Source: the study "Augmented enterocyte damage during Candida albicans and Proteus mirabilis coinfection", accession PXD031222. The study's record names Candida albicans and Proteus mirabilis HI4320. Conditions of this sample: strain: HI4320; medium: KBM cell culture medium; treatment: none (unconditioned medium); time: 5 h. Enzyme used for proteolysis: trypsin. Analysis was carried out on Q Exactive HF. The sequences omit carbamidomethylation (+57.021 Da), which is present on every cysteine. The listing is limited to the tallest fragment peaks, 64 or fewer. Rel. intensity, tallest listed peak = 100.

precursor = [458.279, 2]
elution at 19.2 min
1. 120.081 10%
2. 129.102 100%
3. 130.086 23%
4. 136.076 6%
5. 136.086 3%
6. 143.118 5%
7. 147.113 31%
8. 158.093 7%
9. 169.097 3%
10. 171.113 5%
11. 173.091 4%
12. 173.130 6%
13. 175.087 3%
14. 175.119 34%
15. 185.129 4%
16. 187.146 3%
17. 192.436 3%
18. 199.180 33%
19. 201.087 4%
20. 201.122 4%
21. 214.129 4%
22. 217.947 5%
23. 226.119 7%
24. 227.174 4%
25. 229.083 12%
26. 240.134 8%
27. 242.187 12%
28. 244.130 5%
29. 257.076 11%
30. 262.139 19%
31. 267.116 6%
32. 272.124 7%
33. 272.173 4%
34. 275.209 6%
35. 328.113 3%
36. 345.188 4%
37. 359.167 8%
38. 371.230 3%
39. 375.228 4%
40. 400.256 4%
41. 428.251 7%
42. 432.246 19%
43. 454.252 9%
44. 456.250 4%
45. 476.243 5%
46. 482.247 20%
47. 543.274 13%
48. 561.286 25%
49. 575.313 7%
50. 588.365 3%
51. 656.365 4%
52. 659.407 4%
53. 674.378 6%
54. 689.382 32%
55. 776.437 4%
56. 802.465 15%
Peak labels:
y1 +K: 147.113
y2 +D: 262.139
y3 +I: 375.228
y4 +G: 432.246
y5 +E: 561.286
y6 +K: 689.382
y7 +L: 802.465
b2 +IL: 227.174
y1-H2O: 129.102
y1-NH3: 130.086
y2-H2O: 244.130
y5-H2O: 543.274
a2: 199.180
internal LKE: 371.230
internal LKEG: 428.251
Assignment: ILKEGIDK
Estimated probability: 0.99
Other contenders: none
Formula: C41H74N10O13; Calculated mass: 914.5437 Da; Explained intensity: 55%; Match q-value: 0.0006; From protein: Enolase (eno, B4EUF7); Position in protein: 327-334; Neutral mass: 914.543 Da; Residues the ladder does not order: none